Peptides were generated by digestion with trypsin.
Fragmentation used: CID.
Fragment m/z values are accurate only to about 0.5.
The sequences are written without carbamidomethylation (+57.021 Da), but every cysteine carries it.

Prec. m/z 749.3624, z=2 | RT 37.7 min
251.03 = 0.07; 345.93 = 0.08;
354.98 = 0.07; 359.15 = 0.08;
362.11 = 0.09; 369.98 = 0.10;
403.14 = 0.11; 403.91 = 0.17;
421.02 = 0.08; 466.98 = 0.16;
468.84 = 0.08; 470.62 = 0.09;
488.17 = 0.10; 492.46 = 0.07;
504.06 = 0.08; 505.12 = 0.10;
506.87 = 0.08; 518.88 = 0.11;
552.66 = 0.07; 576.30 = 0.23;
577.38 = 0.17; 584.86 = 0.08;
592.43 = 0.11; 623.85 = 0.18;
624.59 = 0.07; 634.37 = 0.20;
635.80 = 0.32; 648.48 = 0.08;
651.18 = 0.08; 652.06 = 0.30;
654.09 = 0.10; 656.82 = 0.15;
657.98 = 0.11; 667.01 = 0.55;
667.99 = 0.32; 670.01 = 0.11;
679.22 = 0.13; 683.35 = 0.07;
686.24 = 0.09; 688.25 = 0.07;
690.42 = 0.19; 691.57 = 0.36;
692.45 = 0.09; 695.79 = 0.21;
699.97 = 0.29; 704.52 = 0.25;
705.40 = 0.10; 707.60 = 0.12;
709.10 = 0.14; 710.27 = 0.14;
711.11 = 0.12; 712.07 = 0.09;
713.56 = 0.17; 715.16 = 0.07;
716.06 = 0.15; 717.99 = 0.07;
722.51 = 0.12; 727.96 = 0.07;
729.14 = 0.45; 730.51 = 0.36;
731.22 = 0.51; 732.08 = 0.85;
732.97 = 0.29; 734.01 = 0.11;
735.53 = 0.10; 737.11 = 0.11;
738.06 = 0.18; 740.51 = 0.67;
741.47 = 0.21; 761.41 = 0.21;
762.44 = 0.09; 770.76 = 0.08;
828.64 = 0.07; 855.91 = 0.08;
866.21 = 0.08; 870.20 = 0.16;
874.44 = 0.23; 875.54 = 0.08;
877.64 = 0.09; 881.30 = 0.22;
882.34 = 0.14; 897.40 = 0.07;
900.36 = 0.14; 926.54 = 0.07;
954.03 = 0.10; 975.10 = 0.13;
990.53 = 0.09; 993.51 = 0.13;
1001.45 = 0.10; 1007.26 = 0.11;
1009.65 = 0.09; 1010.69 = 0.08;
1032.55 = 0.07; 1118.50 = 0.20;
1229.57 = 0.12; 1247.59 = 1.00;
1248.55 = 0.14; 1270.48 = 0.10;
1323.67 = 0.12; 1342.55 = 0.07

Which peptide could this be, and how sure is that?
HIEEDLGSEEALR [very high, 99%]

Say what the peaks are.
[(251.03, "b2"), (359.15, "y3"), (362.11, "b3-H2O"), (488.17, "y4"), (704.52, "y6"), (705.40, "y6 iso1"), (740.51, "prec-H2O²⁺"), (761.41, "y7"), (762.44, "y7 iso1"), (874.44, "y8"), (875.54, "y8 iso1"), (881.30, "b8"), (882.34, "b8 iso1"), (1118.50, "y10"), (1229.57, "y11-H2O"), (1247.59, "y11"), (1248.55, "y11 iso1"), (1323.67, "b12"), (1342.55, "y12-H2O")]

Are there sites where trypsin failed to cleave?
No missed cleavages.